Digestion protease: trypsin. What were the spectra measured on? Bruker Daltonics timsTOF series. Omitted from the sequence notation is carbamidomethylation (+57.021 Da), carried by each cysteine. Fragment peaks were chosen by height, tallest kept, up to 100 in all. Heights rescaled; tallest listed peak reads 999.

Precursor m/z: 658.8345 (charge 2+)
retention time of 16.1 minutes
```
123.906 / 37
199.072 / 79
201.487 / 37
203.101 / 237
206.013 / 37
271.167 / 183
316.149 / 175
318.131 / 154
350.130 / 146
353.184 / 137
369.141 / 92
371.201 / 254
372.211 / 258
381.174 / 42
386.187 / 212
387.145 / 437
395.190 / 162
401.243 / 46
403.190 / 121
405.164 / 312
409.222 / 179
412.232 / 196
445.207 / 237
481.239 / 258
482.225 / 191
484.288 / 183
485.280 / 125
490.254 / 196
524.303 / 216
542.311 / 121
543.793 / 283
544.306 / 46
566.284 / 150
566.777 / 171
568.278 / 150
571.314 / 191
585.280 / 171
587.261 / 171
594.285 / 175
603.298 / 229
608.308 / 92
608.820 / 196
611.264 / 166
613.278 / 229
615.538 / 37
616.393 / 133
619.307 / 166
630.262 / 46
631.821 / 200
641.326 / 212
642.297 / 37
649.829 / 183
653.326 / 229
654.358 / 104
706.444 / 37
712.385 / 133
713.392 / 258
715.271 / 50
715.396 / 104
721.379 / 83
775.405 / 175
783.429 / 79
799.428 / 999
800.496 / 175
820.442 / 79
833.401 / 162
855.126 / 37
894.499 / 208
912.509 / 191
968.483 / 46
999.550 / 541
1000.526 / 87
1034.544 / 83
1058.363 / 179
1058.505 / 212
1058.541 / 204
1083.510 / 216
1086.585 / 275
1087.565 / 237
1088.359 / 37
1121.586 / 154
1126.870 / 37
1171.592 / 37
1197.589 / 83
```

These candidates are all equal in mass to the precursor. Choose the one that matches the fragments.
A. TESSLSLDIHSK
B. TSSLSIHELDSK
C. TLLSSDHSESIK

A, sequence TESSLSLDIHSK.

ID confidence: confident, 99%
Peak identities:
ion	m/z
a2	203.101
int SLD	316.149
b3	318.131
y3	371.201
b4-H2O	387.145
int SLSL	401.243
b4	405.164
y4	484.288
y10++	543.793
b6-H2O	587.261
y11++	608.308
p-H2O++	649.829
y6	712.385
y7	799.428
b8	833.401
y8-H2O	894.499
y8	912.509
y9	999.550
b10	1083.510
y10	1086.585
y11-H2O	1197.589